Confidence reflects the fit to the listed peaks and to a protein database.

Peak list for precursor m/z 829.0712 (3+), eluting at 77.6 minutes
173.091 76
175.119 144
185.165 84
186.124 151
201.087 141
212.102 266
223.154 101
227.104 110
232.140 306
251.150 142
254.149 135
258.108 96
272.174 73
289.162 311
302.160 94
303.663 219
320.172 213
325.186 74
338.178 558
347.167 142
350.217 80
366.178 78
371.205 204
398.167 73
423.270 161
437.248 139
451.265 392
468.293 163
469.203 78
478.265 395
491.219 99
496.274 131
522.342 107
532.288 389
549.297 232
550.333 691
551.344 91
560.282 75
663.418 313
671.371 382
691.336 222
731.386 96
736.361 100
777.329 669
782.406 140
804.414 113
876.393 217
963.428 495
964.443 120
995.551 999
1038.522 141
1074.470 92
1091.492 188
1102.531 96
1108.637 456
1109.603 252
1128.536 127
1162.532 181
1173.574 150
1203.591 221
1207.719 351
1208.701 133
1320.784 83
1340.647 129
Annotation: 175.119 y1 | 212.102 b3-H2O | 232.140 y2 | 289.162 y3 | 398.167 b5-H2O | 469.203 b6-H2O | 491.219 y5 | 691.336 y7 | 804.414 y8 | 1128.536 y22 2+ | 1203.591 y12 | 1340.647 y13
Matches:
* GTAEGAVDAM(ox)LLHGQDVITVSN(deam)GGR [85%]
Modifications: oxidation on M10 and deamidation on N22; Intensity explained: 16%; Backbone bonds with an ion: 9 of 24; Measured neutral mass: 2484.192 Da; Order not fixed by the main ion series: G1-A3, E4-L12, G14-V17, T19-V20, S21-N22

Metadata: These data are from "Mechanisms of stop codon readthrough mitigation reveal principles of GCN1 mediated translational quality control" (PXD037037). Species listed for the study: Caenorhabditis elegans and Homo sapiens. Peptides were produced with trypsin as the protease. Spectra from Q Exactive HF, fragmentation method HCD.